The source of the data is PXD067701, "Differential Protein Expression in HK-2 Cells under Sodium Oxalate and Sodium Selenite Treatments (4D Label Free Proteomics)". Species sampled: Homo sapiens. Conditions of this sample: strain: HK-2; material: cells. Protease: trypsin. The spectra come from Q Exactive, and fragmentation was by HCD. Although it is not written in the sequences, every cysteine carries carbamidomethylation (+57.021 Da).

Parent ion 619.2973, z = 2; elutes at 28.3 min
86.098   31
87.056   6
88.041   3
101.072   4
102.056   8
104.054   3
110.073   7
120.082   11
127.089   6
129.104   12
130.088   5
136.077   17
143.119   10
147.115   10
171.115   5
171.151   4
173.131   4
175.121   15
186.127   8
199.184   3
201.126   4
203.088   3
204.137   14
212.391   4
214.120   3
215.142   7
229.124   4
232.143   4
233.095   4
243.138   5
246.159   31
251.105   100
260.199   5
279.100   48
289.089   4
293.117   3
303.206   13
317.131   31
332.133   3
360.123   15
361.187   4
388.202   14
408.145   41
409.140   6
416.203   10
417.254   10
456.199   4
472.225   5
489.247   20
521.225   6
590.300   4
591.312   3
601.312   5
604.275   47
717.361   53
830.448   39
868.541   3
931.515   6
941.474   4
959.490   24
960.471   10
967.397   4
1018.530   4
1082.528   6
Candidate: DYELIDQDAR
Conf.: 0.99
Chemical formula: C52H80N14O21
Share of listed intensity explained: 64%
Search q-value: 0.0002
From protein: Annexin A2 (ANXA2, P07355)
Precursor neutral mass: 1236.580 Da
Cleavage: one end was not made by the enzyme
Marked peaks:
86.098,imm L/I
88.041,a1
101.072,imm Q
102.056,imm E
136.077,imm Y
175.121,y1
215.142,internal EL-28
243.138,internal EL
246.159,y2
251.105,a2
279.100,b2
293.117,internal YE
361.187,y3
408.145,b3
472.225,y4-17
489.247,y4
521.225,b4
604.275,y5
717.361,y6
830.448,y7
941.474,y8-18
959.490,y8